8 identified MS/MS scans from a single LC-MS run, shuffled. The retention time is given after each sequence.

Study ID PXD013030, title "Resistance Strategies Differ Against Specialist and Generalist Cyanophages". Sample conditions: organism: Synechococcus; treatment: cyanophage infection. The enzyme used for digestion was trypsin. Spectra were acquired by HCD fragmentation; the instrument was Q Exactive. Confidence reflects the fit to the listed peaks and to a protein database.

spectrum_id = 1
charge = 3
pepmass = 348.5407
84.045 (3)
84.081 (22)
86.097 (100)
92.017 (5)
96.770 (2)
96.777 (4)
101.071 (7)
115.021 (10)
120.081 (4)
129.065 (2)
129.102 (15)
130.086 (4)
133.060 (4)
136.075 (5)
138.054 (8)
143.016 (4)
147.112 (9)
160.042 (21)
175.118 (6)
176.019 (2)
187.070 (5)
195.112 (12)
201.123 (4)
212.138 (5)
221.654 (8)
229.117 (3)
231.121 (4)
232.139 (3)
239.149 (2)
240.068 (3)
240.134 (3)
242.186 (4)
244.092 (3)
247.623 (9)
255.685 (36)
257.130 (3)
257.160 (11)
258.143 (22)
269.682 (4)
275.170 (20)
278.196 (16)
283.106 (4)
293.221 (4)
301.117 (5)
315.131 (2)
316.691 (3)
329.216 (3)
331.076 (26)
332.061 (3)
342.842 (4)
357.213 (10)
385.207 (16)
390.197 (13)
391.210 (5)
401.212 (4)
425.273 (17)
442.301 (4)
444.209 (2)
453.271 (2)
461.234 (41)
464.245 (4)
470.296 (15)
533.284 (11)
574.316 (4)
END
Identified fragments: 84.045 = imm. Q-NH3; 84.081 = imm. K-NH3; 86.097 = imm. L/I; 101.071 = imm. Q; 129.102 = y1-H2O; 130.086 = y1-NH3; 147.112 = y1; 187.070 = internal-AN[+0.9840]; 201.123 = internal-DL-CO; 229.117 = internal-DL; 231.121 = y4++; 242.186 = b2; 244.092 = internal-N[+0.9840]Q; 257.160 = y2-H2O; 258.143 = y2-NH3; 275.170 = y2; 315.131 = internal-AN[+0.9840]Q; 329.216 = a3; 357.213 = b3; 390.197 = y3; 442.301 = a4; 444.209 = y4-NH3; 453.271 = b4-NH3; 461.234 = y4; 470.296 = b4; 574.316 = y5
Proposed peptide: LKDLLAN[+0.9840]QK
Probability correct: 0.99
Recorded at 91.4 min

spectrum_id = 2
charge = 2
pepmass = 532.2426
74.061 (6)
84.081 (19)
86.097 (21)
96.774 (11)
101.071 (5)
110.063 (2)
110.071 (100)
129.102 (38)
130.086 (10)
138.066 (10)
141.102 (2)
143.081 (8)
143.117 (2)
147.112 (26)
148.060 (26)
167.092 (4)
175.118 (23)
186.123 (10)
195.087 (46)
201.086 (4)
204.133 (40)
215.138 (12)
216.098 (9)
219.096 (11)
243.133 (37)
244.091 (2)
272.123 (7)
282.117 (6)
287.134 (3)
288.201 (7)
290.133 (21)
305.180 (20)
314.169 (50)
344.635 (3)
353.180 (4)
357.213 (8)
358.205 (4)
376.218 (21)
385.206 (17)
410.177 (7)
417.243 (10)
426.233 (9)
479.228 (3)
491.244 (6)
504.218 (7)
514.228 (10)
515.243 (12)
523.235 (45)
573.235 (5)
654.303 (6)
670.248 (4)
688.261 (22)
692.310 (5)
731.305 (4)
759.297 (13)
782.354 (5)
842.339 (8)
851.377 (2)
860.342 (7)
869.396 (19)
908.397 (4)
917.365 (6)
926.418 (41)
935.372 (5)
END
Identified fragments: 74.061 = imm. T; 84.081 = imm. K-NH3; 101.071 = imm. Q; 110.071 = imm. H; 129.102 = y1-H2O; 130.086 = y1-NH3; 147.112 = y1; 167.092 = a2; 186.123 = y2-H2O; 195.087 = b2; 204.133 = y2; 216.098 = internal-SQ; 282.117 = b3; 305.180 = y3; 344.635 = b6++; 358.205 = y4-H2O; 376.218 = y4; 410.177 = b4; 491.244 = y5; 523.235 = precursor-H2O++; 573.235 = b5; 654.303 = y6; 670.248 = b6-H2O; 688.261 = b6; 731.305 = a7; 759.297 = b7; 782.354 = y7; 842.339 = b8-H2O; 851.377 = y8-H2O; 860.342 = b8; 869.396 = y8; 908.397 = y9-H2O; 917.365 = b9; 926.418 = y9
Proposed peptide: HGSQYDATGK
Probability correct: 0.99
Recorded at 47.6 min

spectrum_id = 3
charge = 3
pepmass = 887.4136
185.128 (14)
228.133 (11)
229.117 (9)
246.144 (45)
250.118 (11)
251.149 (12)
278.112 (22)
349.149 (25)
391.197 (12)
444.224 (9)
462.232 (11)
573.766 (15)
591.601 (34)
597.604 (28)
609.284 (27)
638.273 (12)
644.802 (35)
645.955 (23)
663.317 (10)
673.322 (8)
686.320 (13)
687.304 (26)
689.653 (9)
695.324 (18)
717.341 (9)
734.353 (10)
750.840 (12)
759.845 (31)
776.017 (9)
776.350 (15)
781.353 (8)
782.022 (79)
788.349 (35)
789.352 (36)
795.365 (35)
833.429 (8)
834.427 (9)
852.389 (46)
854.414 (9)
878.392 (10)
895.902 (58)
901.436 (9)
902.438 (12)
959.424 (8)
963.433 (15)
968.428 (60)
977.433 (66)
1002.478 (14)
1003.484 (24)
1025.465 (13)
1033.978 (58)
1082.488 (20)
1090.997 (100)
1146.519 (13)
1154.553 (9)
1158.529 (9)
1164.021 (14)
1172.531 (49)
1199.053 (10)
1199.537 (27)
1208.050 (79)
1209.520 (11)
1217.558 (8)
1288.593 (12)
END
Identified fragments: 185.128 = internal-AI; 228.133 = y2-H2O; 229.117 = y2-NH3; 246.144 = y2; 250.118 = internal-NY-CO; 251.149 = b2; 278.112 = internal-NY; 349.149 = internal-NYA; 391.197 = internal-YIN; 444.224 = b8++; 462.232 = y4-H2O; 573.766 = b11++; 609.284 = b12++; 644.802 = b13++; 686.320 = b14-H2O++; 695.324 = b14++; 717.341 = b6; 750.840 = b15-H2O++; 759.845 = b15++; 795.365 = b16++; 852.389 = b17++; 895.902 = b18++; 968.428 = b19-H2O++; 977.433 = b19++; 1025.465 = b20-NH3++; 1033.978 = b20++; 1082.488 = b21-NH3++; 1090.997 = b21++; 1146.519 = b11; 1164.021 = b22-NH3++; 1172.531 = b22++; 1199.053 = b23-H2O++; 1199.537 = b12-H2O; 1208.050 = b23++; 1217.558 = b12; 1288.593 = b13
Proposed peptide: HIQSNHGLSGDAATEANSYINYAIN
Probability correct: 0.99
Recorded at 169.0 min

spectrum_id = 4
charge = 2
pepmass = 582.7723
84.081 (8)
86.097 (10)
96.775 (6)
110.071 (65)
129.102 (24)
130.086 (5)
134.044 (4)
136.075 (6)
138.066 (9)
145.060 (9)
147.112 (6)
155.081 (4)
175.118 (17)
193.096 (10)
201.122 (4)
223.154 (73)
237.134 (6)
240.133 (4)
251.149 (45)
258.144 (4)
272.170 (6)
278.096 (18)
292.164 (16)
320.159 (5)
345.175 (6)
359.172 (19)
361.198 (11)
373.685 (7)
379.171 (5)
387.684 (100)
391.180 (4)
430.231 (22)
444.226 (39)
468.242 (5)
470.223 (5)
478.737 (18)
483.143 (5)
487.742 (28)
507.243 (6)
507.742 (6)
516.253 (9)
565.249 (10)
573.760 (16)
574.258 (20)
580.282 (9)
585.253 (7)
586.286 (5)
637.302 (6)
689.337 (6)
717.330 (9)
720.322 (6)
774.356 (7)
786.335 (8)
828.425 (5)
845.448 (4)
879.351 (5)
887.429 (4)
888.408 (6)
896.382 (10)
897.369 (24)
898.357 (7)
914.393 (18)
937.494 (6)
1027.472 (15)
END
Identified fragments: 86.097 = imm. L/I; 110.071 = imm. H; 134.044 = y1; 145.060 = internal-SG; 201.122 = internal-LS; 223.154 = a2; 240.133 = internal-GLS-H2O; 251.149 = b2; 258.144 = internal-GLS; 278.096 = y3; 359.172 = b6++; 361.198 = b3-H2O; 379.171 = b7-NH3++; 387.684 = b7++; 391.180 = y4; 444.226 = b8++; 478.737 = b9-H2O++; 487.742 = b9++; 507.243 = b10-H2O++; 507.742 = b10-NH3++; 516.253 = b10++; 573.760 = precursor-H2O++; 574.258 = precursor-NH3++; 580.282 = b5; 585.253 = y6; 717.330 = b6; 774.356 = b7; 786.335 = y8; 896.382 = y9-H2O; 897.369 = y9-NH3; 914.393 = y9; 1027.472 = y10
Proposed peptide: HIQSNHGLSGD
Probability correct: 0.99
Recorded at 52.9 min

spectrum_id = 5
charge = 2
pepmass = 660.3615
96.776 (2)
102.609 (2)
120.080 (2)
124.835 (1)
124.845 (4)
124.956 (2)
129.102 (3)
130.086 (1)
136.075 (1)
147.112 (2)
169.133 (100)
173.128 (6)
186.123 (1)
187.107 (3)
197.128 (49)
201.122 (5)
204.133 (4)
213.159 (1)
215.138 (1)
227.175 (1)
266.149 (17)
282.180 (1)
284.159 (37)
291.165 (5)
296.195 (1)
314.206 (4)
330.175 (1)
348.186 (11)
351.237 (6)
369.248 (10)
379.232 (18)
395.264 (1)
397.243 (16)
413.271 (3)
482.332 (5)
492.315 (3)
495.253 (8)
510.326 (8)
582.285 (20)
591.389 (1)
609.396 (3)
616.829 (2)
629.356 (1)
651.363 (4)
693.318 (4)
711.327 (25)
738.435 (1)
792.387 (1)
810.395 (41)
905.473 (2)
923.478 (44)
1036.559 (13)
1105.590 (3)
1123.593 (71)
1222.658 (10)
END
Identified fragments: 120.080 = imm. F; 129.102 = y1-H2O; 130.086 = y1-NH3; 147.112 = y1; 169.133 = a2; 173.128 = internal-SI-CO; 186.123 = y2-H2O; 187.107 = y2-NH3; 197.128 = b2; 201.122 = internal-SI; 204.133 = y2; 213.159 = internal-LV; 227.175 = internal-IL; 266.149 = b3-H2O; 284.159 = b3; 291.165 = y3; 296.195 = internal-SIL-H2O; 314.206 = internal-SIL; 330.175 = y4-H2O; 348.186 = y4; 369.248 = a4; 379.232 = b4-H2O; 397.243 = b4; 413.271 = internal-VSIL; 482.332 = a5; 492.315 = b5-H2O; 495.253 = y5; 510.326 = b5; 582.285 = y6; 591.389 = b6-H2O; 609.396 = b6; 693.318 = y7-H2O; 711.327 = y7; 738.435 = b7; 792.387 = y8-H2O; 810.395 = y8; 905.473 = y9-H2O; 923.478 = y9; 1036.559 = y10; 1105.590 = y11-H2O; 1123.593 = y11; 1222.658 = y12
Proposed peptide: PVSILVESFGSGK
Probability correct: 0.99
Recorded at 175.9 min

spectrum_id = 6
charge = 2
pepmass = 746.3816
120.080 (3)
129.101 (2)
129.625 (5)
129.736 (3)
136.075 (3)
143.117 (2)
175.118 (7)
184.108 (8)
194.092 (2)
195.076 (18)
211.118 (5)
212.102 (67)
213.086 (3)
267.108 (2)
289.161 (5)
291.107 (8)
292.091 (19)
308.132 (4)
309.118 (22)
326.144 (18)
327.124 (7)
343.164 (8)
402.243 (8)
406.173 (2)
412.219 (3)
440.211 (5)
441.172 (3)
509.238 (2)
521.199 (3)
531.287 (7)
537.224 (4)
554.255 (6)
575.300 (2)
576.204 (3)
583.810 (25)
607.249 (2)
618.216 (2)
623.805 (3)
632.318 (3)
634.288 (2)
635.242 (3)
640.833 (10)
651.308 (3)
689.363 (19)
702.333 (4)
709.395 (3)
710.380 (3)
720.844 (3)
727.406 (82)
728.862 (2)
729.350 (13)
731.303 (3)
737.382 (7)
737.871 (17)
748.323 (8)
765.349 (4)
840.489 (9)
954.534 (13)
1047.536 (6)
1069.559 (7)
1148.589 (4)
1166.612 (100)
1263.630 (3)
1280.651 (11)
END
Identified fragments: 175.118 = y1; 184.108 = a2; 194.092 = b2-H2O; 195.076 = b2-NH3; 212.102 = b2; 213.086 = internal-PN[+0.9840]; 289.161 = y2; 308.132 = b3-H2O; 309.118 = b3-NH3; 326.144 = b3; 402.243 = y3; 406.173 = b4-NH3; 440.211 = internal-PN[+0.9840]NL; 441.172 = internal-NPN[+0.9840]N; 521.199 = b5-NH3; 531.287 = y4; 575.300 = y10-NH3++; 583.810 = y10++; 632.318 = y11-NH3++; 635.242 = b6-NH3; 640.833 = y11++; 651.308 = internal-PNPN[+0.9840]NL; 689.363 = y12++; 709.395 = y6-H2O; 710.380 = y6-NH3; 727.406 = y6; 737.871 = precursor-NH3++; 748.323 = b7-NH3; 765.349 = b7; 840.489 = y7; 954.534 = y8; 1069.559 = y9; 1166.612 = y10; 1263.630 = y11-NH3; 1280.651 = y11
Proposed peptide: NPNPN[+0.9840]NLPVELNR
Probability correct: 0.99
Recorded at 141.5 min

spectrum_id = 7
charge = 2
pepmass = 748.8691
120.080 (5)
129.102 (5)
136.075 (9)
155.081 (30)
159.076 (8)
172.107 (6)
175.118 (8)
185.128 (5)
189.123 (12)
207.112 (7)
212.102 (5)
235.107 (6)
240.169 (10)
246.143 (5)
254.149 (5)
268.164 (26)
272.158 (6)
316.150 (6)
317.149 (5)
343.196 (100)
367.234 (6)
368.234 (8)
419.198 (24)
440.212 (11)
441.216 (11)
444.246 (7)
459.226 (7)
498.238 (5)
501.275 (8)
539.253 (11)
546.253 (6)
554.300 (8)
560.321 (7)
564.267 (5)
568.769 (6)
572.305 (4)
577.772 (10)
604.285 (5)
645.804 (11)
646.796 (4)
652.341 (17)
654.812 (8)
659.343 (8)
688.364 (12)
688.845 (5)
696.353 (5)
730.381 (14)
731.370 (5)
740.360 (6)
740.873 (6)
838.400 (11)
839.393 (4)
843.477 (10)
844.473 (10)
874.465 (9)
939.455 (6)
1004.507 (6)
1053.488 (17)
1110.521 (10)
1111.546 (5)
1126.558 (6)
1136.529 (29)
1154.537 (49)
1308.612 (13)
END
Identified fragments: 155.081 = internal-PG; 159.076 = b2; 189.123 = y2; 212.102 = b3-H2O; 246.143 = y3; 268.164 = internal-PGL; 343.196 = y4; 444.246 = y5; 539.253 = b6; 568.769 = b12-H2O++; 577.772 = b12++; 645.804 = b14-H2O++; 652.341 = b7; 654.812 = b14++; 659.343 = y7; 740.360 = precursor-NH3++; 838.400 = b9; 939.455 = b10; 1053.488 = b11; 1136.529 = b12-H2O; 1154.537 = b12; 1308.612 = b14
Proposed peptide: ASATAHIGETNTPGLG
Probability correct: 0.99
Recorded at 110.2 min

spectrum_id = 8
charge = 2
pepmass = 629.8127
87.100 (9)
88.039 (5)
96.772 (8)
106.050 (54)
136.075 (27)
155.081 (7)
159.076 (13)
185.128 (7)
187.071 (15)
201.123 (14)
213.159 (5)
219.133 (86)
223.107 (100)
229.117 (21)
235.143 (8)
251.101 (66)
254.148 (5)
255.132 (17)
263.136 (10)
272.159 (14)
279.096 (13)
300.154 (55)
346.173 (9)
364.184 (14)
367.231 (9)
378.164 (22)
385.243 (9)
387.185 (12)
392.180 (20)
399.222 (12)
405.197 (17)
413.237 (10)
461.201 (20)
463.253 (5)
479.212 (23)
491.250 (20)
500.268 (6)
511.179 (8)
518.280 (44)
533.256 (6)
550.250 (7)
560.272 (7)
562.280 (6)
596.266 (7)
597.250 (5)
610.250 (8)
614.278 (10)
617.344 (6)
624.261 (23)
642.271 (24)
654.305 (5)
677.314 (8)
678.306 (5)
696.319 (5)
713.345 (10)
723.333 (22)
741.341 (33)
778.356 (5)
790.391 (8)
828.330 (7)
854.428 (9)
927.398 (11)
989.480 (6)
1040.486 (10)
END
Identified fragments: 88.039 = y1-H2O; 106.050 = y1; 136.075 = imm. Y; 159.076 = internal-N[+0.9840]A-CO; 185.128 = internal-AL; 187.071 = internal-N[+0.9840]A; 201.123 = y2-H2O; 213.159 = internal-VI; 219.133 = y2; 223.107 = a2; 229.117 = internal-LD; 235.143 = internal-YV-CO; 251.101 = b2; 263.136 = internal-YV; 272.159 = y3-H2O; 279.096 = internal-DY; 300.154 = internal-IN[+0.9840]A; 346.173 = b3-H2O; 364.184 = b3; 378.164 = internal-DYV; 387.185 = y4-H2O; 392.180 = internal-YLD; 399.222 = internal-VIN[+0.9840]A; 405.197 = y4; 413.237 = internal-IN[+0.9840]AL; 461.201 = b4-H2O; 479.212 = b4; 491.250 = internal-LDYV; 500.268 = y5-H2O; 518.280 = y5; 614.278 = a5; 617.344 = y6; 624.261 = b5-H2O; 642.271 = b5; 713.345 = a6; 723.333 = b6-H2O; 741.341 = b6; 854.428 = b7; 1040.486 = b9
Proposed peptide: SYLDYVIN[+0.9840]ALS
Probability correct: 0.99
Recorded at 215.9 min